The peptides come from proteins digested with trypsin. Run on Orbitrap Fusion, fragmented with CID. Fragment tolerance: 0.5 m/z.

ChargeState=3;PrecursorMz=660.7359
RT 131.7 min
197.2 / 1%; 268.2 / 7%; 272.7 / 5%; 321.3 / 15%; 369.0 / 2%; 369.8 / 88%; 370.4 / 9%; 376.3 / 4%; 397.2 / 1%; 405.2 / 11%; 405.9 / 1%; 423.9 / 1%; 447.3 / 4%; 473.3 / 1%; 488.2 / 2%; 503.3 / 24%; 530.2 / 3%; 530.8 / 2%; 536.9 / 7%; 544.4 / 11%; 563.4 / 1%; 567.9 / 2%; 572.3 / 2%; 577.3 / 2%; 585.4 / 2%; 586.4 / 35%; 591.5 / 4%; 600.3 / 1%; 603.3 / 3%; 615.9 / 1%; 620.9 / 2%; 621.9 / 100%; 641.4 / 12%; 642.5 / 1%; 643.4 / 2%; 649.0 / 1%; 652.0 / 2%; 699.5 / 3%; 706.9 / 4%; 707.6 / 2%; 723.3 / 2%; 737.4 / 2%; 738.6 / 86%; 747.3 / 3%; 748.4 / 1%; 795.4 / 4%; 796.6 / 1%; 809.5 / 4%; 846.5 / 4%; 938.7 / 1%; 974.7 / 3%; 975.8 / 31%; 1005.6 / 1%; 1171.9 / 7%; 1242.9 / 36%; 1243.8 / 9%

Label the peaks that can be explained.
272.7 -> y(3)++, 321.3 -> y(4)++, 369.8 -> y(5)++, 376.3 -> y(1), 405.2 -> y(6)++, 447.3 -> y(2), 488.2 -> b(7)++, 503.3 -> y(8)++, 536.9 -> b(8)++, 544.4 -> y(3), 567.9 -> y(9)++, 577.3 -> b(9)-H2O++, 586.4 -> b(9)++, 621.9 -> b(10)++, 641.4 -> y(4), 642.5 -> y(4) 13C, 738.6 -> y(5), 747.3 -> b(5), 748.4 -> b(5) 13C, 809.5 -> y(6), 846.5 -> b(6), 1005.6 -> y(8), 1171.9 -> b(9), 1242.9 -> b(10), 1243.8 -> b(10) 13C

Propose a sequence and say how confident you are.
(tmt)-LLGSFVEPVAPPPAK(tmt) (almost certain, 99%)

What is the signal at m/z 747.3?
m/z 747.3 represents b(5), namely the first 5 residues (LLGSF), charge 1+.

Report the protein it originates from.
Protein HGH1 homolog (PAPYR_3998, A0ABQ8UNR0), residues 172 to 186.

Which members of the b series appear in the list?
b5, b6, b7, b8, b9 and b10.

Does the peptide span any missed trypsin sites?
None were missed.